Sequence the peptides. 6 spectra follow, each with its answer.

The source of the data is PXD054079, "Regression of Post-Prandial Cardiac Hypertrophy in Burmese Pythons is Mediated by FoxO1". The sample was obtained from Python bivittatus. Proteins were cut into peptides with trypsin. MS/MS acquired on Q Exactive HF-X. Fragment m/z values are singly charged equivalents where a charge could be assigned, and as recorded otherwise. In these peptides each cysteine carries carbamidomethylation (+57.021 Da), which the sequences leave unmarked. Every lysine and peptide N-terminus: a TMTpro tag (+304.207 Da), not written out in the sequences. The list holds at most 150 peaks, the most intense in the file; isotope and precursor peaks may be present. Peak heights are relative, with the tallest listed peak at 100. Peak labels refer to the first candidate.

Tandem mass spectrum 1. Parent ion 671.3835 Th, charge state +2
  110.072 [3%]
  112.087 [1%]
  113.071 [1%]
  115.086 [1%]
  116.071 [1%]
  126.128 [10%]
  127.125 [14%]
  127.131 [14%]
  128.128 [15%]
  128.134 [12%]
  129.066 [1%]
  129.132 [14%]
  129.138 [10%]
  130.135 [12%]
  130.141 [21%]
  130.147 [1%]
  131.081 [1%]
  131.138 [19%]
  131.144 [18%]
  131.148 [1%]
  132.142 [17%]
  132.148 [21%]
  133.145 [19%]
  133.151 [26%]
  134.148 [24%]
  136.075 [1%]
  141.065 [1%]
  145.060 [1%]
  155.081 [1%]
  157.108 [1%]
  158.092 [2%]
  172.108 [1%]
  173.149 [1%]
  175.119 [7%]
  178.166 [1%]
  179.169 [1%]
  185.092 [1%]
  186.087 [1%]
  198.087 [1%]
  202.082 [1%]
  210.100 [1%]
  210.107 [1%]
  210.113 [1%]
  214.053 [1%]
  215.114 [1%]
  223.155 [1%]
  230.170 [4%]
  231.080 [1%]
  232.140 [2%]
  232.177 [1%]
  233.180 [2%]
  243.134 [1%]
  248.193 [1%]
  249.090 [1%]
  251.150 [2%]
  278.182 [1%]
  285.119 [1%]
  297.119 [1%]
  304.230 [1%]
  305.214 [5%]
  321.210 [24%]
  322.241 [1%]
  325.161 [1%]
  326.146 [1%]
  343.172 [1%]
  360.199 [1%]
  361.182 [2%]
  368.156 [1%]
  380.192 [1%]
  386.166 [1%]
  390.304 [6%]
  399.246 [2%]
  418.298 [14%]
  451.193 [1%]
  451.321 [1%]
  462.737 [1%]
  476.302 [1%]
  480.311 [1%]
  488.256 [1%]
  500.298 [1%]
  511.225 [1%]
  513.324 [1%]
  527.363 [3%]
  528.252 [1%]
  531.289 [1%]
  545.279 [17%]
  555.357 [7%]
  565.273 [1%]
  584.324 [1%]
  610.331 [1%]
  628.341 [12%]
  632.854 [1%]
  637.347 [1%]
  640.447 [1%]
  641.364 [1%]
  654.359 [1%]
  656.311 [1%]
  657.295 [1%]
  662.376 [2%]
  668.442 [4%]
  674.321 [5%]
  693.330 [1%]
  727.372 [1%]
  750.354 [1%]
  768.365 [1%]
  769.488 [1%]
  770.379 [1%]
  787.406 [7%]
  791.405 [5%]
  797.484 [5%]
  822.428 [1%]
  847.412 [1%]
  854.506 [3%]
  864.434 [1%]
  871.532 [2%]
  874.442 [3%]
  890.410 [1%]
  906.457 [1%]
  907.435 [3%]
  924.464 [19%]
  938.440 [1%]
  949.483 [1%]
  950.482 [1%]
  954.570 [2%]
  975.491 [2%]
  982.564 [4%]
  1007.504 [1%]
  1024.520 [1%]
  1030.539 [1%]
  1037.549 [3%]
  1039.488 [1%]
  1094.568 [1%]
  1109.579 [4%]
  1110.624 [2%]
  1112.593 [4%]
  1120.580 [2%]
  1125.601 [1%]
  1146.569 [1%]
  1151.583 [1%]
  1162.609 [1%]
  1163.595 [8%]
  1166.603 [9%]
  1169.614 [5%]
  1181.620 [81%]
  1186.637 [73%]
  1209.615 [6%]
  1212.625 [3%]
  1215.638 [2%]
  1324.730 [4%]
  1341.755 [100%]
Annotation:
  175.119 y1 +R
  232.140 y2 +G
  360.199 y3 +Q
  488.256 y4 +Q
  545.279 y5 +G
  674.321 y6 +E
  787.406 y7 +L
  924.464 y8 +H
  462.737 y8++
  418.298 b1 +L
  555.357 b2 +H
  668.442 b3 +L
  797.484 b4 +E
  399.246 b4++
  854.506 b5 +G
  982.564 b6 +Q
  1110.624 b7 +Q
  584.324 b8++ +G
  157.108 y1-H2O
  158.092 y1-NH3
  215.114 y2-NH3
  343.172 y3-NH3
  528.252 y5-NH3
  656.311 y6-H2O
  657.295 y6-NH3
  770.379 y7-NH3
  906.457 y8-H2O
  907.435 y8-NH3
  390.304 a1
  527.363 a2
  640.447 a3
  769.488 a4
  954.570 a6
  662.376 prec-H2O++
  1341.755 prec
  380.192 internal HLE
  110.072 imm(H)
  112.087 imm(R-NH3)
  305.214 tag ion
  126.128 tag reporter
  127.125 tag reporter
  127.131 tag reporter
  128.128 tag reporter
  128.134 tag reporter
  129.132 tag reporter
  129.138 tag reporter
  130.135 tag reporter
  130.141 tag reporter
  130.147 tag reporter
  131.138 tag reporter
  131.144 tag reporter
  131.148 tag reporter
  132.142 tag reporter
  132.148 tag reporter
  133.145 tag reporter
  133.151 tag reporter
  134.148 tag reporter
Possible peptides:
- LHLEGQQGR (0.99)

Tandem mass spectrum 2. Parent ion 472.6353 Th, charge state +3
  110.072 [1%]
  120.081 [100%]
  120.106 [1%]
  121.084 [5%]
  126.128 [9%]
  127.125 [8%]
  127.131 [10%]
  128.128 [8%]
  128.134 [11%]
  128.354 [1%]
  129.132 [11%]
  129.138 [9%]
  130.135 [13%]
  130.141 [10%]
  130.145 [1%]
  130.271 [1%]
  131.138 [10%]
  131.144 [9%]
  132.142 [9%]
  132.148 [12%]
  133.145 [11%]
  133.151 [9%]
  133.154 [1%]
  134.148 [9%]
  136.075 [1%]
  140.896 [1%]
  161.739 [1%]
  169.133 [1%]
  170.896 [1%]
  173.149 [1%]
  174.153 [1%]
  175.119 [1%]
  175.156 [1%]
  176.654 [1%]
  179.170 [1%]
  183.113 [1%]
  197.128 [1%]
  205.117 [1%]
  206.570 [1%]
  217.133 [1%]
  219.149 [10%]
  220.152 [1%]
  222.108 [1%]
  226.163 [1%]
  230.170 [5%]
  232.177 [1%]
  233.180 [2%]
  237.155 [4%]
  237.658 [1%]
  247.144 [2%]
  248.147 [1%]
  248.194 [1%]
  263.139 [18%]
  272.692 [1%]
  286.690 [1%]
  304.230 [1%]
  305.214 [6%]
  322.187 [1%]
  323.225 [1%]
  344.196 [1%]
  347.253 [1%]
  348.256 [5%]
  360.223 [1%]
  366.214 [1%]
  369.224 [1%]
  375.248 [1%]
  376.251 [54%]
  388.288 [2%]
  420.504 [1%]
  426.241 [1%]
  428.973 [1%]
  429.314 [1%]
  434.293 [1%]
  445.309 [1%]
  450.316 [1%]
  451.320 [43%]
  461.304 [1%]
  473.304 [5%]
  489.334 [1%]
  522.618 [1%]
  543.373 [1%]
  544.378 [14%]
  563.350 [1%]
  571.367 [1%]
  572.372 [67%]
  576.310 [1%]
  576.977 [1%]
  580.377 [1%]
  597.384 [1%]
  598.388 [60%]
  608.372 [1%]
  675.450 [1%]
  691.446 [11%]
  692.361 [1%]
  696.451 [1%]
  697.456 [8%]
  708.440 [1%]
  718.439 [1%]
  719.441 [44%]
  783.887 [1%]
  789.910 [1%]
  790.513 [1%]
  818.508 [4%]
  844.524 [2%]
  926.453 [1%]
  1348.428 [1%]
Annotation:
  451.320 y1 +K
  226.163 y1++
  598.388 y2 +F
  697.456 y3 +V
  844.524 y4 +F
  376.251 b1 +A
  572.372 b3 +PV
  719.441 b4 +F
  818.508 b5 +V
  434.293 y1-NH3
  580.377 y2-H2O
  348.256 a1
  445.309 a2
  544.378 a3
  691.446 a4
  790.513 a5
  708.440 prec++
  169.133 internal PV-CO
  197.128 internal PV
  219.149 internal VF-CO
  247.144 internal VF
  344.196 internal PVF
  120.081 imm(F)
  305.214 tag ion
  126.128 tag reporter
  127.125 tag reporter
  127.131 tag reporter
  128.128 tag reporter
  128.134 tag reporter
  129.132 tag reporter
  129.138 tag reporter
  130.135 tag reporter
  130.141 tag reporter
  130.145 tag reporter
  131.138 tag reporter
  131.144 tag reporter
  132.142 tag reporter
  132.148 tag reporter
  133.145 tag reporter
  133.151 tag reporter
  133.154 tag reporter
  134.148 tag reporter
  121.084 imm(F) iso1
  220.152 internal VF-CO iso1
  248.147 internal VF iso1
Possible peptides:
- APVFVFK (0.99)

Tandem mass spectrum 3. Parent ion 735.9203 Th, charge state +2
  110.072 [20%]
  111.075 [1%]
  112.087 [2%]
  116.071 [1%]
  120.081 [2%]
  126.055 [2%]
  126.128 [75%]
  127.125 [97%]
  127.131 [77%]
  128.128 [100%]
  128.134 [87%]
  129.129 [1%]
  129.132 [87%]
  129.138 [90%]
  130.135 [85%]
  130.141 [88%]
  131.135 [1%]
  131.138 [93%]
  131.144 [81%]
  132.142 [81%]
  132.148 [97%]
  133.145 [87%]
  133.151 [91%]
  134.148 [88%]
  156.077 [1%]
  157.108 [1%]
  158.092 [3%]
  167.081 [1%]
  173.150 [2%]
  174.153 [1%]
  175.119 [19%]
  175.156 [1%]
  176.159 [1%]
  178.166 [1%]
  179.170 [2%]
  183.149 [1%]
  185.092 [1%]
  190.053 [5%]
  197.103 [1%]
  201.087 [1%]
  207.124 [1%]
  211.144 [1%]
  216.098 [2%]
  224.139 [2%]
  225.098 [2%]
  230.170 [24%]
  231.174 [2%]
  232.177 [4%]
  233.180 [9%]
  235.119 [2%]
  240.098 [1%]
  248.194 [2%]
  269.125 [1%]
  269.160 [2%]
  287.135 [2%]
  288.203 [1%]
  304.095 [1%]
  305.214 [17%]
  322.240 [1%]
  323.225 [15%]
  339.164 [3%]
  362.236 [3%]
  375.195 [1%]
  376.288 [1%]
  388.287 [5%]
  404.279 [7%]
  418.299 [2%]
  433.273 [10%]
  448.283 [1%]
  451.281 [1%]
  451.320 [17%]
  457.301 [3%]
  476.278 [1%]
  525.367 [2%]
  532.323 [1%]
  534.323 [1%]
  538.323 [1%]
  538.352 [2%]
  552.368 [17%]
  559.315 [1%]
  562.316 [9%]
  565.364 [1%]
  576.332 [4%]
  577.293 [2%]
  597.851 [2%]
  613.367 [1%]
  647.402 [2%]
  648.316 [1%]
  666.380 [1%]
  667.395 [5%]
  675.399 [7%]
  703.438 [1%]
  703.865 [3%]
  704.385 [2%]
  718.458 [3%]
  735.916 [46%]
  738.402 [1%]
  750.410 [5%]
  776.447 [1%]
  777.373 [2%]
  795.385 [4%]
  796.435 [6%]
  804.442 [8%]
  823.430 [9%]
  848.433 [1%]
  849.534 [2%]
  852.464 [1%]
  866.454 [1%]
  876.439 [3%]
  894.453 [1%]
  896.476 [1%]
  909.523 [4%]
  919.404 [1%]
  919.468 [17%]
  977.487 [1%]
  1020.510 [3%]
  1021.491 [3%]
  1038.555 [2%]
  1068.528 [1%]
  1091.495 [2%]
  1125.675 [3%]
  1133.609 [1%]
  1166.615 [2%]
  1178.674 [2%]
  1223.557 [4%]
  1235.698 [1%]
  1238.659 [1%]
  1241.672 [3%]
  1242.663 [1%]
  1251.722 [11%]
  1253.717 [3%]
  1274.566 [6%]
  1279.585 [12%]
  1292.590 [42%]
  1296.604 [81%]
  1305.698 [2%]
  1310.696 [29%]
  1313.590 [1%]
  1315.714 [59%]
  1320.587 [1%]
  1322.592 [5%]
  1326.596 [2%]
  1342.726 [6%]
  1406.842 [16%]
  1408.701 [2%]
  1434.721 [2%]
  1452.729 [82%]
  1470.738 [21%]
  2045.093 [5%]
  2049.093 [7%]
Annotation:
  451.320 y1 +K
  552.368 y2 +T
  667.395 y3 +D
  796.435 y4 +E
  909.523 y5 +L
  1038.555 y6 +E
  433.273 b1 +Q
  562.316 b2 +E
  675.399 b3 +L
  804.442 b4 +E
  919.468 b5 +D
  1020.510 b6 +T
  534.323 a2
  647.402 a3
  776.447 a4
  735.916 prec++
  305.214 tag ion
  126.128 tag reporter
  127.125 tag reporter
  127.131 tag reporter
  128.128 tag reporter
  128.134 tag reporter
  129.129 tag reporter
  129.132 tag reporter
  129.138 tag reporter
  130.135 tag reporter
  130.141 tag reporter
  131.135 tag reporter
  131.138 tag reporter
  131.144 tag reporter
  132.142 tag reporter
  132.148 tag reporter
  133.145 tag reporter
  133.151 tag reporter
  134.148 tag reporter
Possible peptides:
- QELEDTK (0.90)

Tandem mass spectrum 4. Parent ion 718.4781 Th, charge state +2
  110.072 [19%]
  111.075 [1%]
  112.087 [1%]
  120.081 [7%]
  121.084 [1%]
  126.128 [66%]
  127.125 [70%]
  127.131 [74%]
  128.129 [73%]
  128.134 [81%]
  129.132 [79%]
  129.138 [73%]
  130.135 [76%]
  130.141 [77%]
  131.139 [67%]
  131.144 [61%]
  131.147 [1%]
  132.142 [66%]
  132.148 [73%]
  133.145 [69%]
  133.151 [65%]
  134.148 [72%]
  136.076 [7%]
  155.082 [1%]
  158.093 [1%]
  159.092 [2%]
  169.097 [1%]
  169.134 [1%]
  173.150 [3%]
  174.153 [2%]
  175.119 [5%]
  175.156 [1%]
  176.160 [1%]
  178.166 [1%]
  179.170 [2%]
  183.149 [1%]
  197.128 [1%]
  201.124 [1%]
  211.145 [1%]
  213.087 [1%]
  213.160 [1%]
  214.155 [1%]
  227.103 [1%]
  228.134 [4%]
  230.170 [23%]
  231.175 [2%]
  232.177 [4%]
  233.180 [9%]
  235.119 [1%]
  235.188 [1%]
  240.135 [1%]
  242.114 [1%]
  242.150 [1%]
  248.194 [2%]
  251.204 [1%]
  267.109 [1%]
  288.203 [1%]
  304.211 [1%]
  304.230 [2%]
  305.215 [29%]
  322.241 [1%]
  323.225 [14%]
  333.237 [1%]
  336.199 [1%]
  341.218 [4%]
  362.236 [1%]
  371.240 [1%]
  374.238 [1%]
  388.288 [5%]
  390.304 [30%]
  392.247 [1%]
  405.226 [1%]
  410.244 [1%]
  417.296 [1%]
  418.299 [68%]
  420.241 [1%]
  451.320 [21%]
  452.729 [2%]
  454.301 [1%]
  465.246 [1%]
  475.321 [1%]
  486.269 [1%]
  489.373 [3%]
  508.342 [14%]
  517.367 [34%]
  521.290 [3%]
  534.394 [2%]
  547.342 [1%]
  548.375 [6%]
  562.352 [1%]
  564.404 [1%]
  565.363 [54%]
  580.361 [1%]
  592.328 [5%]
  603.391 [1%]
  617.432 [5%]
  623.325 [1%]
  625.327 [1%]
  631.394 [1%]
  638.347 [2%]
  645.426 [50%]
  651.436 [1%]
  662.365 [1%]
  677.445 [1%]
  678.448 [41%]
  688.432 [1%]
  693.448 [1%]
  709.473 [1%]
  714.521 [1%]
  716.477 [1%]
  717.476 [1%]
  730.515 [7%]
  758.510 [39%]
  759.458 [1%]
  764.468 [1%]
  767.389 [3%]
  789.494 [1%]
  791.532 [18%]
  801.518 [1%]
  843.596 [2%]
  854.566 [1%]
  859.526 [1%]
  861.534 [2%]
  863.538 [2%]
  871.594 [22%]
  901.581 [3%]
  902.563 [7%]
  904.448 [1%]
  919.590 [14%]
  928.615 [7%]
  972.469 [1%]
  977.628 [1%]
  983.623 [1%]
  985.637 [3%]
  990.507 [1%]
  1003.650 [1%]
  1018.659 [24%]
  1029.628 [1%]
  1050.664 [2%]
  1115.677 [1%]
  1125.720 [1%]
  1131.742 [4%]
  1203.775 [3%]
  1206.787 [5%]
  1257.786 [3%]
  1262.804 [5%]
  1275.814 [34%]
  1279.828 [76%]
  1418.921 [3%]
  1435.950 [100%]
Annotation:
  451.320 y1 +K
  508.342 y2 +G
  565.363 y3 +G
  678.448 y4 +I
  791.532 y5 +I
  919.590 y6 +Q
  1018.659 y7 +V
  418.299 b1 +I
  517.367 b2 +V
  645.426 b3 +Q
  758.510 b4 +I
  871.594 b5 +I
  928.615 b6 +G
  985.637 b7 +G
  902.563 y6-NH3
  854.566 b5-NH3
  390.304 a1
  489.373 a2
  617.432 a3
  730.515 a4
  843.596 a5
  709.473 prec-H2O++
  1435.950 prec
  214.155 internal QI-CO
  228.134 internal VQ
  242.150 internal QI
  341.218 internal VQI
  454.301 internal VQII
  305.215 tag ion
  126.128 tag reporter
  127.125 tag reporter
  127.131 tag reporter
  128.129 tag reporter
  128.134 tag reporter
  129.132 tag reporter
  129.138 tag reporter
  130.135 tag reporter
  130.141 tag reporter
  131.139 tag reporter
  131.144 tag reporter
  131.147 tag reporter
  132.142 tag reporter
  132.148 tag reporter
  133.145 tag reporter
  133.151 tag reporter
  134.148 tag reporter
Possible peptides:
- IVQIIGGK (0.99)

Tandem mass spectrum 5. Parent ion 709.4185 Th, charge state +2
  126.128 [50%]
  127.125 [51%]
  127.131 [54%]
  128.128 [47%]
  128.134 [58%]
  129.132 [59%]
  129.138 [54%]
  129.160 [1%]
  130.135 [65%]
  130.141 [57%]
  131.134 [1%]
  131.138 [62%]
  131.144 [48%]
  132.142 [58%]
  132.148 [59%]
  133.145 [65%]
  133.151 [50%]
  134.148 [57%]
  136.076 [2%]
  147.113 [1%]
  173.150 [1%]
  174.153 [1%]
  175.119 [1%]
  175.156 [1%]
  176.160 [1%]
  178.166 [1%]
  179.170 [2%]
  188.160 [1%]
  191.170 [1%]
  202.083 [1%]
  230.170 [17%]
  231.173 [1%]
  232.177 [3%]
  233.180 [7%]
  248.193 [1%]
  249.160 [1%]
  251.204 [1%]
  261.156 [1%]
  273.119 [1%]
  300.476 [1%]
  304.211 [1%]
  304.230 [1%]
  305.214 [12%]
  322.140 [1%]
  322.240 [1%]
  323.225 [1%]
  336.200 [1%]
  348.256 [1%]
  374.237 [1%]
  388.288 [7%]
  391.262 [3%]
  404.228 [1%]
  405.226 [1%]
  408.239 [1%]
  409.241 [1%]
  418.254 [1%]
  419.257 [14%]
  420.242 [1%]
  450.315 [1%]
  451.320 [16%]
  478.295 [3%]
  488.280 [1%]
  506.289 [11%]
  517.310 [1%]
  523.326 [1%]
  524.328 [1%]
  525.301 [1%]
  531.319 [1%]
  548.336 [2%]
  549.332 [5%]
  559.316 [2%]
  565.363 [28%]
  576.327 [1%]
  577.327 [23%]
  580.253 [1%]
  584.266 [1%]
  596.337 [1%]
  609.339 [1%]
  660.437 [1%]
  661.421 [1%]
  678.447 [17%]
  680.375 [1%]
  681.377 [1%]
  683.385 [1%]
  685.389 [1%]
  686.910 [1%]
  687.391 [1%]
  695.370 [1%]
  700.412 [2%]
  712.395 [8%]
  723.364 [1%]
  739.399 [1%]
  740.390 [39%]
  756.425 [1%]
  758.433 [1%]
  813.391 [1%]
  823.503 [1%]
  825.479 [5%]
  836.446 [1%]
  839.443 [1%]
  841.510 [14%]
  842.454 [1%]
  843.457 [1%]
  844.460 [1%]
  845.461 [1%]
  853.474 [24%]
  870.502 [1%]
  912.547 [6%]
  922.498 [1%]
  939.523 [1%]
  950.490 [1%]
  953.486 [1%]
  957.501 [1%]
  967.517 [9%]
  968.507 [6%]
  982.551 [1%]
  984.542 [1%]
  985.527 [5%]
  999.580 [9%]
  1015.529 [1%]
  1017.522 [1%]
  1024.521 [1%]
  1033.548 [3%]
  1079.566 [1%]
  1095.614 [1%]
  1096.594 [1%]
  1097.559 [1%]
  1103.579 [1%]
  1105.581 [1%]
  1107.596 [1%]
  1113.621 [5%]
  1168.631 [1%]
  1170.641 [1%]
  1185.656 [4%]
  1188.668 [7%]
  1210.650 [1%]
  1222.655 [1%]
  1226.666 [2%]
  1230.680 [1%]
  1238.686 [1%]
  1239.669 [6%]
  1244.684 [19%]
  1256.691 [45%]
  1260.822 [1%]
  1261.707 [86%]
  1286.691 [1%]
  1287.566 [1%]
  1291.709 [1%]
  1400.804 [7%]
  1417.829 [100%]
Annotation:
  451.320 y1 +K
  565.363 y2 +N
  678.447 y3 +I
  841.510 y4 +Y
  912.547 y5 +A
  999.580 y6 +S
  419.257 b1 +N
  506.289 b2 +S
  577.327 b3 +A
  740.390 b4 +Y
  853.474 b5 +I
  967.517 b6 +N
  548.336 y2-NH3
  660.437 y3-H2O
  661.421 y3-NH3
  823.503 y4-H2O
  982.551 y6-NH3
  488.280 b2-H2O
  559.316 b3-H2O
  723.364 b4-NH3
  836.446 b5-NH3
  950.490 b6-NH3
  391.262 a1
  478.295 a2
  549.332 a3
  712.395 a4
  825.479 a5
  939.523 a6
  700.412 prec-H2O++
  1417.829 prec
  322.140 internal SAY
  136.076 imm(Y)
  305.214 tag ion
  126.128 tag reporter
  127.125 tag reporter
  127.131 tag reporter
  128.128 tag reporter
  128.134 tag reporter
  129.132 tag reporter
  129.138 tag reporter
  130.135 tag reporter
  130.141 tag reporter
  131.134 tag reporter
  131.138 tag reporter
  131.144 tag reporter
  132.142 tag reporter
  132.148 tag reporter
  133.145 tag reporter
  133.151 tag reporter
  134.148 tag reporter
  968.507 b6 iso1
Possible peptides:
- NSAYINK (0.99)

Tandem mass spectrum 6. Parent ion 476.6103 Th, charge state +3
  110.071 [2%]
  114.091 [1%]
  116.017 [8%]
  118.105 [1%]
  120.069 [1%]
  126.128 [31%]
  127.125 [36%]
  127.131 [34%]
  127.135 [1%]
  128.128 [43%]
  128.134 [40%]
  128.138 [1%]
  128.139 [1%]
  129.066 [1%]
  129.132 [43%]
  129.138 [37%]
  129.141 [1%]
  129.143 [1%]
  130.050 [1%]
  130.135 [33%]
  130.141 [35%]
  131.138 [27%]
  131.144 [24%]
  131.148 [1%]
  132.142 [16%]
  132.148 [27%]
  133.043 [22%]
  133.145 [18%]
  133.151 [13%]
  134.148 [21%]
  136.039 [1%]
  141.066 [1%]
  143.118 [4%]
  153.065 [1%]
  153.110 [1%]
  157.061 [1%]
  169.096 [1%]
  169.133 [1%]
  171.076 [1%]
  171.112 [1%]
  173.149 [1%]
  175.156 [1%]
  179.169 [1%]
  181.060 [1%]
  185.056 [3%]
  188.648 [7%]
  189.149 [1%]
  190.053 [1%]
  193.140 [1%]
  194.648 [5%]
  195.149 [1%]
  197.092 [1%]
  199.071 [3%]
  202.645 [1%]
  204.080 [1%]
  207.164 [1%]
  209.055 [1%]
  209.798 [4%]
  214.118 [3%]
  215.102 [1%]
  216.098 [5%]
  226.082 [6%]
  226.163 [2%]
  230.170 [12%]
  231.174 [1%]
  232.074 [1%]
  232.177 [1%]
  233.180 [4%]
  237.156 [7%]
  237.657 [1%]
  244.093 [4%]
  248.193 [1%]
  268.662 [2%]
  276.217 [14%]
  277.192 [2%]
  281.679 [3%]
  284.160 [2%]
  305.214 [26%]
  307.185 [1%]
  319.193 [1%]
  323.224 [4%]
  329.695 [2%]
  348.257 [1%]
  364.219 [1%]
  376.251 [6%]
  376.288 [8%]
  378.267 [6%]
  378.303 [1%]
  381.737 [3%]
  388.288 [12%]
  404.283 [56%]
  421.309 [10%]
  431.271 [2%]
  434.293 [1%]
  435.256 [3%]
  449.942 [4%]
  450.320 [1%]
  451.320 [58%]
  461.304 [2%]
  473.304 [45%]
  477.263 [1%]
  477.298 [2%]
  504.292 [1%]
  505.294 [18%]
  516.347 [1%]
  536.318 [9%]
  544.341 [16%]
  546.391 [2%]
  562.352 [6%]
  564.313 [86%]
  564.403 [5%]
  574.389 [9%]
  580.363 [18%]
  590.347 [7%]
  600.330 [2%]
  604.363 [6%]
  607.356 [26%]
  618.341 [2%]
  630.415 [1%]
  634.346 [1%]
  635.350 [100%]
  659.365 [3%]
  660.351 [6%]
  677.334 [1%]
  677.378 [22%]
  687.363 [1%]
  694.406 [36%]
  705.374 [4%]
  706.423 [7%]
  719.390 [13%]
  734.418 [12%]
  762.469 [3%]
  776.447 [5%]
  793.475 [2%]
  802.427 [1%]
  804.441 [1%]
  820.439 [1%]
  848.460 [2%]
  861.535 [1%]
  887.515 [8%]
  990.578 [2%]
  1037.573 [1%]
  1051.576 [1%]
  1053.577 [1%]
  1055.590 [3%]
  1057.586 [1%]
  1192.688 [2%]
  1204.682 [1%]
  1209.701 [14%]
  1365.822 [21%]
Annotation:
  451.320 y1 +K
  226.163 y1++
  580.363 y2 +E
  694.406 y3 +N
  793.475 y4 +V
  404.283 b1 +V
  564.313 b2 +C
  635.350 b3 +A
  734.418 b4 +V
  848.460 b5 +N
  434.293 y1-NH3
  562.352 y2-H2O
  281.679 y2-H2O++
  677.378 y3-NH3
  776.447 y4-NH3
  376.288 a1
  536.318 a2
  607.356 a3
  706.423 a4
  143.118 internal AV-CO
  171.112 internal AV
  204.080 internal CA-CO
  214.118 internal VN
  216.098 internal NE-CO
  226.082 internal NE-H2O
  232.074 internal CA
  244.093 internal NE
  133.043 imm(C(cam))
  305.214 tag ion
  126.128 tag reporter
  127.125 tag reporter
  127.131 tag reporter
  127.135 tag reporter
  128.128 tag reporter
  128.134 tag reporter
  128.138 tag reporter
  128.139 tag reporter
  129.132 tag reporter
  129.138 tag reporter
  129.141 tag reporter
  129.143 tag reporter
  130.135 tag reporter
  130.141 tag reporter
  131.138 tag reporter
  131.144 tag reporter
  131.148 tag reporter
  132.142 tag reporter
  132.148 tag reporter
  133.145 tag reporter
  133.151 tag reporter
  134.148 tag reporter
Possible peptides:
- VCAVNEK (0.99)